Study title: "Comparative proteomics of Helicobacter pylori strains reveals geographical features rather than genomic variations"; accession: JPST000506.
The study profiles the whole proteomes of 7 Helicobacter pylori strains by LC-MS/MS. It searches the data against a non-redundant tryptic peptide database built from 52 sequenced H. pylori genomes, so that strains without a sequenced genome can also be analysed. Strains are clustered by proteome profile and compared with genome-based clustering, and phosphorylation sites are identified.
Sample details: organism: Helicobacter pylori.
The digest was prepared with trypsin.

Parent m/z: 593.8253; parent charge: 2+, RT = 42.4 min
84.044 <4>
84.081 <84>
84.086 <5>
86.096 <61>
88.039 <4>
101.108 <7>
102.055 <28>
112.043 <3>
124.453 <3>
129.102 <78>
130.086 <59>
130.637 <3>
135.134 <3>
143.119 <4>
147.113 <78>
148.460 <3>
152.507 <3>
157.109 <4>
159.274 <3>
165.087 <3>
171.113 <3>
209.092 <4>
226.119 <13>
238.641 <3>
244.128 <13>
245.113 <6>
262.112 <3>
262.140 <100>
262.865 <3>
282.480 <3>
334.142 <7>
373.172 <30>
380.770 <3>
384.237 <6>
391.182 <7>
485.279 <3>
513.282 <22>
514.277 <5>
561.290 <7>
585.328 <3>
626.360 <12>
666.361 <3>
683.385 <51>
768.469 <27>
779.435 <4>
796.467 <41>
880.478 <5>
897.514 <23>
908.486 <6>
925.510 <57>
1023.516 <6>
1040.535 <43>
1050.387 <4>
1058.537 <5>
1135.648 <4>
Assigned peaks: 262.140 (y2); 84.081 (imm K-NH3); 129.102 (y1-H2O); 147.113 (y1); 86.096 (imm L/I); 130.086 (y1-NH3); 925.510 (b8); 683.385 (b6); 1040.535 (b9); 796.467 (b7); 373.172 (y3-H2O); 102.055 (imm E); 768.469 (a7); 897.514 (a8); 513.282 (b4); 244.128 (y2-H2O); 626.360 (b5); 561.290 (y5); 391.182 (y3); 101.108 (imm K); 908.486 (b8-NH3); 384.237 (b3); 245.113 (y2-NH3); 1023.516 (b9-NH3); 779.435 (b7-NH3); 84.044 (imm E-H2O); 88.039 (imm D); 143.119 (internal LG-CO); 666.361 (b6-NH3); 171.113 (internal LG)
Top hit: RVQELGLEDK - confident
PTMs: none | Mass error: +0.6 ppm | Share of listed intensity explained: 90% | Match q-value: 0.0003